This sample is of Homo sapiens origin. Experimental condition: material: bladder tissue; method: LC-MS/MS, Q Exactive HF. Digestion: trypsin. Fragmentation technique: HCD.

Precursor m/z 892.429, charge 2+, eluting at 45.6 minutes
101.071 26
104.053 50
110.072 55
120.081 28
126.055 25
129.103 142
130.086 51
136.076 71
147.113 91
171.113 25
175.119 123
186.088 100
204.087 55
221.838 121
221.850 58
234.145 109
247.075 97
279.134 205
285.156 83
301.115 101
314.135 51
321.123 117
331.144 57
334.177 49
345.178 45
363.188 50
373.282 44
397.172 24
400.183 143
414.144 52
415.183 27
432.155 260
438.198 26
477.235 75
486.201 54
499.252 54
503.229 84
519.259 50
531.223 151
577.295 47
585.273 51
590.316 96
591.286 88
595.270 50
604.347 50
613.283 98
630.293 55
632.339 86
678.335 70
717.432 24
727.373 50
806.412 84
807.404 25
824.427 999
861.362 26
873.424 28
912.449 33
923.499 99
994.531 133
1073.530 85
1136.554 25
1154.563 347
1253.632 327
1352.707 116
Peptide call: MN(+0.98)GQVVC(+57.02)AVPHNLESK
Confidence: confident, 98%
Mods: deamidation on N2 and carbamidomethylation on C7
Intensity explained: 69%
Protein match: Cold shock domain-containing protein E1 (CSDE1, O75534)
Residues: 100-115
Organism: Homo sapiens
Residues whose order the peaks leave open: M1-N2, G3-Q4, N12-L13
Peak identities: 147.113 [y(1)], 234.145 [y(2)], 363.188 [y(3)], 590.316 [y(5)], 727.373 [y(6)], 824.427 [y(7)], 923.499 [y(8)], 994.531 [y(9)], 1154.563 [y(10)], 1253.632 [y(11)], 1352.707 [y(12)], 247.075 [b(2)], 432.155 [b(4)], 531.223 [b(5)], 630.293 [b(6)], 861.362 [b(8)], 129.103 [y(1)-H2O], 130.086 [y(1)-NH3], 345.178 [y(3)-H2O], 806.412 [y(7)-H2O], 807.404 [y(7)-NH3], 1136.554 [y(10)-H2O], 414.144 [b(4)-H2O], 503.229 [a(5)], 171.113 [internal-AV], 186.088 [internal-GQ], 285.156 [internal-GQV], 301.115 [internal-N(+0.98)GQ], 331.144 [internal-VC(+57.02)A], 400.183 [internal-N(+0.98)GQV], 591.286 [internal-PHNLE], 101.071 [imm. Q], 104.053 [imm. M], 110.072 [imm. H]